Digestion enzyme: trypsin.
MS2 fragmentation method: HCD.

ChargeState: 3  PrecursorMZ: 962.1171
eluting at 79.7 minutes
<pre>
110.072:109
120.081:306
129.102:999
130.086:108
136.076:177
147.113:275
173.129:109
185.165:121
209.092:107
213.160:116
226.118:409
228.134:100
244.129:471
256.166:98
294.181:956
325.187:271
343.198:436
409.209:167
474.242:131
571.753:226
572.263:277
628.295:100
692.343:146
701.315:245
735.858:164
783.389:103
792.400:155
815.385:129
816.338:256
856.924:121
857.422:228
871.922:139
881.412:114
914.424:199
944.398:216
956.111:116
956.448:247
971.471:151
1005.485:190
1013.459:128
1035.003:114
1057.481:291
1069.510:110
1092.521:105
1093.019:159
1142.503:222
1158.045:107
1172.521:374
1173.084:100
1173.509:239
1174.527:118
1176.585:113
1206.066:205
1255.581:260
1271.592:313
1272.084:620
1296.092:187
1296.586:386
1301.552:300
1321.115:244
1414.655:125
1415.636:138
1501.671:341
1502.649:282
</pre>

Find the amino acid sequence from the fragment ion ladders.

For precursor m/z 962.1171 and charge 3+: neutral mass 2883.329 Da.

From the C-terminus, the y series, with water plus one proton (19.018) as its origin:
y1 147.113: +128.095 = K
y2 294.181: +147.068 = F
y3 409.209: +115.028 = D
y4 572.263: +163.054 = Y
y5 701.315: +129.052 = E
y6 816.338: +115.023 = D
y7 944.398: +128.060 = Q
y8 1057.481: +113.083 = L/I
y9 1172.521: +115.040 = D
y10 1301.552: +129.031 = E
y11 1414.655: +113.103 = L/I
y12 1501.671: +87.016 = S
Subtracting the last y ion from MH+: 1382.67 = a gap of unknown composition

The b series goes from the N-terminus, and its starting value is a proton (1.007):
b2 244.129: +243.122 = a gap that fits D + K, or R + S (order open)
b3 343.198: +99.069 = V
b4 474.242: +131.044 = M
b ion 1013.459: +539.217 = a gap of unknown composition
b ion 1142.503: +129.044 = E
b ion 1255.581: +113.078 = L/I

The complement of y 1501.671 lies 128.09 from b 1255.581: K

What the steps support is {243.122}VM{539.217}ELKSLEDLQDEYDFK; they leave the rest open. L = Leu or Ile.

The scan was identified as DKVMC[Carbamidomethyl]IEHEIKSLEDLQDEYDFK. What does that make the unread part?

243.122: DK, 243.122 by calculation
539.217: C[Carbamidomethyl]IEH, 539.216 by calculation
The peptide's calculated mass is 2883.331 Da.

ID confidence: 99%
Ions assigned: {"y1": 147.113, "y2": 294.181, "y3": 409.209, "y4": 572.263, "y5": 701.315, "y6": 816.338, "y7": 944.398, "y8": 1057.481, "y9": 1172.521, "y10": 1301.552, "y11": 1414.655, "y12": 1501.671, "y13++": 815.385, "y14++": 871.922, "y17++": 1069.510, "y19++": 1206.066, "y20++": 1271.592, "y21++": 1321.115, "b2": 244.129, "b3": 343.198, "b4": 474.242, "b8": 1013.459, "b9": 1142.503, "b9++": 571.753, "b10": 1255.581, "b10++": 628.295, "b11++": 692.343, "b12++": 735.858, "b13++": 792.400, "b14++": 856.924, "b15++": 914.424, "b17++": 1035.003, "b18++": 1092.521, "b21++": 1296.092, "y1-H2O": 129.102, "y1-NH3": 130.086, "b2-H2O": 226.118, "b3-H2O": 325.187, "b13-H2O++": 783.389, "precursor-H2O+++": 956.111, "precursor-NH3+++": 956.448, "immonium H": 110.072, "immonium F": 120.081, "immonium Y": 136.076, "b14++ iso1": 857.422, "b18++ iso1": 1093.019, "y20++ iso1": 1272.084, "b21++ iso1": 1296.586}